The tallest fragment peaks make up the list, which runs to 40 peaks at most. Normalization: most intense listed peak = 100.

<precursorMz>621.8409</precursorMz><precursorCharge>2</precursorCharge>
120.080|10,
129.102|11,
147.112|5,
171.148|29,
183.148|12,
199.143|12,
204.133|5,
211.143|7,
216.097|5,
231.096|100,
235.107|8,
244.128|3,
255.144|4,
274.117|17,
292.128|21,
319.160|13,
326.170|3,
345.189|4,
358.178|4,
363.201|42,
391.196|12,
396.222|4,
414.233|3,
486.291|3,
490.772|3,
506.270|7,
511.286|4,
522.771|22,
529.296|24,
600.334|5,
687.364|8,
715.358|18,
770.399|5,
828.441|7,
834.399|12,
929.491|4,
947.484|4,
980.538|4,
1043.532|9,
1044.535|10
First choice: VVPLM(+15.99)SPEQVK - secure, 98%
Modified residues: oxidation on M5 | Elemental formula: C55H95N13O17S | Calculated mass: 1241.6690 Da | Backbone bonds with an ion: 6 of 10 | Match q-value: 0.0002 | Species: Vibrio cholerae | Neutral mass: 1241.667 Da | Order not fixed by the main ion series: P7-V10
Peak annotations:
ion	m/z
y1-18	129.102
y1	147.112
a2	171.148
b2	199.143
internal PLM(+15.99)	358.178
y9-64^2	490.772
y9^2	522.771
y5	600.334
y6	687.364
y7-64	770.399
y7	834.399
y8	947.484
y9-64	980.538
y9	1044.535
Probable co-eluting peptide: VVNTLGEPIDGK (2+), giving y2 204.133, y3 319.160, b4 414.233, y5 529.296, y7 715.358, y8 828.441, y9 929.491, y10 1043.532

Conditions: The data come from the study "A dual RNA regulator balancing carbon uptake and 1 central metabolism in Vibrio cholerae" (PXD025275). Source organism: Vibrio cholerae O1 biovar El Tor str. N16961. Sample conditions: material: cell lysate immunoprecipitate; genotype: wild type with SPA-tagged vcdP over-expression plasmid; treatment: anti-FLAG pull-down; medium: LB; time: mid-log phase. Proteolytic enzyme: trypsin. How were the spectra acquired? On Q Exactive Plus, using HCD.